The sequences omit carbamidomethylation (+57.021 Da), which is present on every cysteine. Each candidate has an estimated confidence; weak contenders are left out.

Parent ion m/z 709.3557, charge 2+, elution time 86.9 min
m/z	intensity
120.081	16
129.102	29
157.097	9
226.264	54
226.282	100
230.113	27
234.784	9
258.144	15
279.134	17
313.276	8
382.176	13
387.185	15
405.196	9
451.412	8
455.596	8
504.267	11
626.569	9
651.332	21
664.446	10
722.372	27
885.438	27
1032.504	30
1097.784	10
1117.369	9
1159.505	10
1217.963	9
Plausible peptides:
1) GVTQFYAFVEEK: 99%
Mods: none
Theoretical neutral mass: 1416.6925 Da
Stretches of unproven order: G1-V2, E10-K12
Peak annotations: y8 at 1032.504, a2 at 129.102, internal-TQ at 230.113, y6 at 722.372, y7 at 885.438, y5 at 651.332, imm. F at 120.081, y3-H2O at 387.185, b3 at 258.144, internal-FYA at 382.176, y4 at 504.267, b2 at 157.097, y3 at 405.196

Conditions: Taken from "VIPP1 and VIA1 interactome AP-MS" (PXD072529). Species listed for the study: Synechocystis sp. PCC 6803 and Chlamydomonas reinhardtii. Experimental condition: extract: co-immunoprecipitation eluate, in-gel trypsin digest. Proteins were digested with trypsin. Fragmentation mode: HCD.